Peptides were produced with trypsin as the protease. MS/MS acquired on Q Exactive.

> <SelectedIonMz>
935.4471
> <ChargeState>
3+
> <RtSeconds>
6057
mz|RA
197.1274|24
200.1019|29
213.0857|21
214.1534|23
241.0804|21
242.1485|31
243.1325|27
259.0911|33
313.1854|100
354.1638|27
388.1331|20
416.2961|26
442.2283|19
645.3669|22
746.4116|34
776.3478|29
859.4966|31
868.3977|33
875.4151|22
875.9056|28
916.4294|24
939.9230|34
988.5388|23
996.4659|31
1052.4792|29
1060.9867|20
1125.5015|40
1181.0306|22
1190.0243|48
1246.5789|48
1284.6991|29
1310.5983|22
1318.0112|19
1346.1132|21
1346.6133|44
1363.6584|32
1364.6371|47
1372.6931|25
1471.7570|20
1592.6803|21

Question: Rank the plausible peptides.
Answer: IAQLEEELEEEQC[Carbamidomethyl]NTELTNDRLK, confident

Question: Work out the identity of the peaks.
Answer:
  200.1019 internal-AQ
  214.1534 internal-QL-CO
  241.0804 internal-EE-H2O
  242.1485 internal-QL
  243.1325 internal-LE
  259.0911 internal-EE
  313.1854 b(3)
  388.1331 internal-EEE
  416.2961 y(3)
  442.2283 internal-AQLE
  645.3669 y(5)
  746.4116 y(6)
  859.4966 y(7)
  939.9230 y(15)(2+)
  988.5388 y(8)
  996.4659 y(16)(2+)
  1052.4792 y(17)-NH3(2+)
  1060.9867 y(17)(2+)
  1125.5015 y(18)(2+)
  1181.0306 y(19)-H2O(2+)
  1190.0243 y(19)(2+)
  1246.5789 y(20)(2+)
  1310.5983 y(21)(2+)
  1346.1132 y(22)(2+)
  1346.6133 y(22)(2+) M+1
  1363.6584 y(11)

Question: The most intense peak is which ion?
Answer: The ion observed at m/z 313.1854 is b(3). It represents the first 3 residues (IAQ), charge 1+.

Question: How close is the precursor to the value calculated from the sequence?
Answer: That is an error of +0.5 ppm, since the calculated m/z is 935.4467.

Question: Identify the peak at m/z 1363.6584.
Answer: m/z 1363.6584 = y(11); the last 11 residues (CNTELTNDRLK), charge 1+.